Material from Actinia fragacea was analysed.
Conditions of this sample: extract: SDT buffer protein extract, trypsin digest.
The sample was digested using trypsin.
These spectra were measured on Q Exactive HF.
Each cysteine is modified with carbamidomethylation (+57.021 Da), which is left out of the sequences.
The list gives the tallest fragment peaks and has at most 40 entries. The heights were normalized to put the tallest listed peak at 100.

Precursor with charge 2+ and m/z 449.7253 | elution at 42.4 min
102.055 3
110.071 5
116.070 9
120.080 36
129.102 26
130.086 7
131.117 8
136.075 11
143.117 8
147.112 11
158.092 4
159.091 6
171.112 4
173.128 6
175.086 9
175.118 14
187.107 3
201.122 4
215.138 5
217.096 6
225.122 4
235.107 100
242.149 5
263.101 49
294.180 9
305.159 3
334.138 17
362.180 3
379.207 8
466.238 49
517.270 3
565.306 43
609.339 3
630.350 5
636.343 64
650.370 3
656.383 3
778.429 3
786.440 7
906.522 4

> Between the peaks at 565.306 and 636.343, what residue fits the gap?
The spacing of 71.037 matches alanine (A), whose residue mass is 71.037.

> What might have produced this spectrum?
DFAVSGFR
Certainty: 0.99
Runners-up: none close

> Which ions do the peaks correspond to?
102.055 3 unknown
110.071 5 unknown
116.070 9 unknown
120.080 36 imm(F)
129.102 26 unknown
130.086 7 unknown
131.117 8 unknown
136.075 11 unknown
143.117 8 AV-28 internal
147.112 11 unknown
158.092 4 y1-17
159.091 6 unknown
171.112 4 AV internal
173.128 6 unknown
175.086 9 unknown
175.118 14 y1
187.107 3 VS internal
201.122 4 unknown
215.138 5 unknown
217.096 6 unknown
225.122 4 unknown
235.107 100 a2
242.149 5 unknown
263.101 49 b2
294.180 9 unknown
305.159 3 y2-17
334.138 17 b3
362.180 3 y3-17
379.207 8 y3
466.238 49 y4
517.270 3 unknown
565.306 43 y5
609.339 3 unknown
630.350 5 unknown
636.343 64 y6
650.370 3 unknown
656.383 3 unknown
778.429 3 unknown
786.440 7 unknown
906.522 4 unknown

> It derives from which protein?
Probable inactive 1-aminocyclopropane-1-carboxylate synthase-like protein 2 (LOC116308956, A0A6P8JCK1, Actinia tenebrosa), residues 209 to 216.

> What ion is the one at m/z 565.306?
m/z: 565.306 | Ion: y5 | Description: the last 5 residues (VSGFR), charge 1+